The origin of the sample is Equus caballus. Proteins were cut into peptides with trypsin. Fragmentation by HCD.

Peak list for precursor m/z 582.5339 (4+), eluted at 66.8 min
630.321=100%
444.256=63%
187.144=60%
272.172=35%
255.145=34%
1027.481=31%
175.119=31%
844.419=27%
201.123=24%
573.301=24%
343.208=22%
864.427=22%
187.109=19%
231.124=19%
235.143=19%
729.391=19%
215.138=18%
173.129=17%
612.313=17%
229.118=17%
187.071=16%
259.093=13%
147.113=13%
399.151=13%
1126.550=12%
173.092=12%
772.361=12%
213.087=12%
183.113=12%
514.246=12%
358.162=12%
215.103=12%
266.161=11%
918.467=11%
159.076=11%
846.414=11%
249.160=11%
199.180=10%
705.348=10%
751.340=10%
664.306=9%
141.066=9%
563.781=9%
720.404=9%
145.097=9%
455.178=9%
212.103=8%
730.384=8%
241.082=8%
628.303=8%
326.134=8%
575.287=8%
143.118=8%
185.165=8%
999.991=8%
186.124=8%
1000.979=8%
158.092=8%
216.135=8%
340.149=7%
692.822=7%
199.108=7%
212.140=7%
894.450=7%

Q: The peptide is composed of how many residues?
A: It contains 21 residues.

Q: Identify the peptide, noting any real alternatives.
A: KHPDADSLYVEEVDVGETAPR [almost certain, 99%]

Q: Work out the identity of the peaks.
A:
| m/z | ion |
|---|---|
| 145.097 | TA-CO internal |
| 158.092 | y1-NH3 |
| 159.076 | DA-CO internal |
| 173.092 | TA internal |
| 173.129 | SL-CO internal |
| 175.119 | y1 |
| 183.113 | SL-H2O internal |
| 187.071 | DA internal |
| 187.109 | VD-CO internal |
| 201.123 | SL internal |
| 213.087 | PD internal |
| 215.103 | VD internal |
| 229.118 | VE internal |
| 241.082 | EE-H2O internal |
| 255.145 | y2-NH3 |
| 259.093 | EE internal |
| 266.161 | b2 |
| 272.172 | y2 |
| 340.149 | VEE-H2O internal |
| 343.208 | y3 |
| 358.162 | VEE internal |
| 399.151 | PDAD internal |
| 444.256 | y4 |
| 514.246 | b9^2 |
| 563.781 | b10^2 |
| 573.301 | y5 |
| 612.313 | y6-H2O |
| 628.303 | b11^2 |
| 630.321 | y6 |
| 664.306 | b6 |
| 692.822 | b12^2 |
| 729.391 | y7 |
| 751.340 | b7 |
| 844.419 | y8 |
| 846.414 | b8-H2O |
| 864.427 | b8 |
| 1027.481 | b9 |
| 1126.550 | b10 |

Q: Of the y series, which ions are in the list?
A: y1, y2, y3, y4, y5, y6, y7 and y8.

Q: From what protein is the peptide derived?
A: Aminoacyl tRNA synthetase complex interacting multifunctional protein 1 (AIMP1, A0A9L0SAW2), residues 219 to 239 (other genes whose proteins hold it: 1).

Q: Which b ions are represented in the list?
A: b2, b6, b7, b8, b9, b10, b11 and b12.